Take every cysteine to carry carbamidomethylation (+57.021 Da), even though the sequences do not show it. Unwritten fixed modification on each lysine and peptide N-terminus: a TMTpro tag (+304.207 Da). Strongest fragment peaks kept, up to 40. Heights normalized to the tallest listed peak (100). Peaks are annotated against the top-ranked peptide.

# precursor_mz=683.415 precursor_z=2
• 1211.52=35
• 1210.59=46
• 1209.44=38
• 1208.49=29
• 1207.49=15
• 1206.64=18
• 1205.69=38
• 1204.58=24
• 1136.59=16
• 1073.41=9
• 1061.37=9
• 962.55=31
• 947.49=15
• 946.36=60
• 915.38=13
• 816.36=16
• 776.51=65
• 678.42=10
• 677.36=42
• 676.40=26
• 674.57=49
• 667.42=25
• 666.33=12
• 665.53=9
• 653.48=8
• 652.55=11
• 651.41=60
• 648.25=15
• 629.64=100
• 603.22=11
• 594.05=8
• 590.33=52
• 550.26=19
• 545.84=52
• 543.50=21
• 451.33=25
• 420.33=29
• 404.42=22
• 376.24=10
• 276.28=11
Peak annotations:
y4: 776.51
b3: 590.33
precursor-H2O²⁺: 674.57
y6: 962.55
y1: 451.33
b1: 404.42
y2: 550.26
b5: 816.36
b6: 915.38
a1: 376.24
Call: VGEPEVK
P(correct): 85%
Close rivals: something else (15%)
Organism: Homo sapiens; Precursor neutral mass: 1364.815 Da; Stretches of unproven order: G2-E3, P4-E5

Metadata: Sample origin: Homo sapiens. Sample conditions: material: cultured cells; health: pancreatic ductal adenocarcinoma (KRAS mutant); extract: total peptides (global proteome); multiplexed conditions: SCH772984 1 uM vs vehicle (DMSO), 1 h and 24 h; fraction: 15. Digestion was done with trypsin. For these measurements the instrument was Orbitrap Fusion Lumos and fragmentation was done by CID. Low-resolution MS/MS; allow 0.5 m/z on fragment masses.